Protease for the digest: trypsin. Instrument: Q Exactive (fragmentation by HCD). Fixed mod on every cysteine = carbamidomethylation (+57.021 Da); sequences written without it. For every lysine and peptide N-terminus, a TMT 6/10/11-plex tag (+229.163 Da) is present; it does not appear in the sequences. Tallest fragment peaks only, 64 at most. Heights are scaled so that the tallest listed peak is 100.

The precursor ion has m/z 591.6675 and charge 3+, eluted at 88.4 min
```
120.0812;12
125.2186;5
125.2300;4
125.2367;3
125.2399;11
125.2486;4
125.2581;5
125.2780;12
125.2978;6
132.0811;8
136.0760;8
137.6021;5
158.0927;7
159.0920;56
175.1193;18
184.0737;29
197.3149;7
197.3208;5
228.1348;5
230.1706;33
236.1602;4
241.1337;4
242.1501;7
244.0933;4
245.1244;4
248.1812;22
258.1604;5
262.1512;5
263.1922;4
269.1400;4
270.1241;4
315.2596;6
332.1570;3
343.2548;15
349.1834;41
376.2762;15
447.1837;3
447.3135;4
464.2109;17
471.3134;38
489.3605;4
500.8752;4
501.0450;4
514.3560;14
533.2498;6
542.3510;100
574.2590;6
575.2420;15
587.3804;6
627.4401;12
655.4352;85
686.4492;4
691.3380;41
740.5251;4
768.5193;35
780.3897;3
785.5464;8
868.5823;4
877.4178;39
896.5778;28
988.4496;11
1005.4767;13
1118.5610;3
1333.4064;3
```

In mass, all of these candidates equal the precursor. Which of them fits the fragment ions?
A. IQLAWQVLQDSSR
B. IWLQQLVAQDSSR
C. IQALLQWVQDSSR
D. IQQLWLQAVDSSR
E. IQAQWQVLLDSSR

Candidate C.

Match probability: 99%
What each peak is: 158.0927 y1-NH3; 159.0920 immonium W; 175.1193 y1; 228.1348 internal VQ; 230.1706 cleaved tag; 242.1501 internal LQ; 244.0933 internal QD; 245.1244 y2-NH3; 262.1512 y2; 315.2596 a1; 332.1570 y3-NH3; 343.2548 b1; 349.1834 y3; 447.1837 y4-NH3; 464.2109 y4; 471.3134 b2; 514.3560 a3; 542.3510 b3; 574.2590 y5-H2O; 575.2420 y5-NH3; 627.4401 a4; 655.4352 b4; 691.3380 y6; 740.5251 a5; 768.5193 b5; 868.5823 a6; 877.4178 y7; 896.5778 b6; 988.4496 y8-NH3; 1005.4767 y8; 1118.5610 y9